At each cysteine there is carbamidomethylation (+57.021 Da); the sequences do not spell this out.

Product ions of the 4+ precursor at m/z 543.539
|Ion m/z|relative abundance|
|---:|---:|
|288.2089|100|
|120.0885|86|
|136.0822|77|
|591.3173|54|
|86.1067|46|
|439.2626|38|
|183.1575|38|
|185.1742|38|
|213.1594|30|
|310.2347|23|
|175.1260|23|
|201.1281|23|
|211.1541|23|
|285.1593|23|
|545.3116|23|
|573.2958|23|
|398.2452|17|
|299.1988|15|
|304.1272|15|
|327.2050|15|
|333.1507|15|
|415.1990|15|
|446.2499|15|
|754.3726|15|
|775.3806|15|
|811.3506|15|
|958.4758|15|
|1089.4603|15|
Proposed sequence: IVNAFVPLVEMFGYSTDLR
Conf.: probable
Modifications: none; Share of listed intensity explained: 37%; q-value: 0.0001; Protein: Elongation factor G (fusA, P56002); Residues: 641-659; Neutral mass: 2170.127 Da
Ion assignments:
288.2089 → y2
591.3173 → y5
754.3726 → y6
958.4758 → y8
213.1594 → b2
327.2050 → b3
398.2452 → b4
545.3116 → b5
573.2958 → y5-H2O
285.1593 → internal VNA

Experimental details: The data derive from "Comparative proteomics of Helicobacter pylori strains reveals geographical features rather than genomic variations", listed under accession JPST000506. Conditions of this sample: organism: Helicobacter pylori. Protein digestion was performed with trypsin.